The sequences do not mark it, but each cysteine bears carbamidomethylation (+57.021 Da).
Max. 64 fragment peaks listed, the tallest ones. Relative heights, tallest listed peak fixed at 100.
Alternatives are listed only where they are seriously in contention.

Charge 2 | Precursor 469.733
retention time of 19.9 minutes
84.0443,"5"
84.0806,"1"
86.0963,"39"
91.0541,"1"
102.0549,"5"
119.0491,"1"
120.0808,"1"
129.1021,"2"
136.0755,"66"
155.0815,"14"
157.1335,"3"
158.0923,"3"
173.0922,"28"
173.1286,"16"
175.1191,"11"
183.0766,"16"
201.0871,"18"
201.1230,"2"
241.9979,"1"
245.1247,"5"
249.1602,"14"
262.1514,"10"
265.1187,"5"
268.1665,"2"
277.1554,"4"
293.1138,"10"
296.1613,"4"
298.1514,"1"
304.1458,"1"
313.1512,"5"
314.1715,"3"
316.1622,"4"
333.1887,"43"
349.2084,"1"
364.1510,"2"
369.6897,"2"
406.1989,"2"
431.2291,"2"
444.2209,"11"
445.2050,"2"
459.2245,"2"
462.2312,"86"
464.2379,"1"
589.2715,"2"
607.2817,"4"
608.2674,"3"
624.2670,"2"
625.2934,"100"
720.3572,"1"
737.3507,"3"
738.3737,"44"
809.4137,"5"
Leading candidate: EALYEASR (prob. 99%)
Molecular formula: C40H63N11O15; Backbone bonds with an ion: 7 of 7; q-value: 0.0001; Source protein: DNA-directed RNA polymerase subunit alpha (rpoA, P13911); Precursor neutral mass: 937.451 Da
What each peak is:
84.0443,"5" E-H2O immonium
84.0806,"1" n/a
86.0963,"39" L/I immonium
91.0541,"1" n/a
102.0549,"5" a1
119.0491,"1" n/a
120.0808,"1" n/a
129.1021,"2" n/a
136.0755,"66" Y immonium
155.0815,"14" n/a
157.1335,"3" n/a
158.0923,"3" y1-NH3
173.0922,"28" a2
173.1286,"16" n/a
175.1191,"11" y1
183.0766,"16" b2-H2O
201.0871,"18" b2
201.1230,"2" n/a
241.9979,"1" n/a
245.1247,"5" y2-NH3
249.1602,"14" int. LY-CO
262.1514,"10" y2
265.1187,"5" int. YE-CO
268.1665,"2" n/a
277.1554,"4" int. LY
293.1138,"10" int. YE
296.1613,"4" b3-H2O
298.1514,"1" n/a
304.1458,"1" y5-H2O++
313.1512,"5" y5++
314.1715,"3" b3
316.1622,"4" y3-NH3
333.1887,"43" y3
349.2084,"1" n/a
364.1510,"2" int. YEA
369.6897,"2" y6++
406.1989,"2" int. LYE
431.2291,"2" n/a
444.2209,"11" y4-H2O
445.2050,"2" y4-NH3
459.2245,"2" b4-H2O
462.2312,"86" y4
464.2379,"1" n/a
589.2715,"2" n/a
607.2817,"4" y5-H2O
608.2674,"3" y5-NH3
624.2670,"2" n/a
625.2934,"100" y5
720.3572,"1" n/a
737.3507,"3" n/a
738.3737,"44" y6
809.4137,"5" y7
Likely also present: SIICDTTK (2+), giving b2 201.1230, y3 349.2084, y4 464.2379, y5 624.2670, y6 737.3507

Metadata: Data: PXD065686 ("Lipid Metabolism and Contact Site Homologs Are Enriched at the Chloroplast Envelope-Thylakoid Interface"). Origin (species): Lathyrus oleraceus. Conditions of this sample: material: chloroplast membrane fraction; extract: sucrose gradient membrane fraction, in-gel tryptic digest. Digest: trypsin. The mass spectrometer was Orbitrap Eclipse.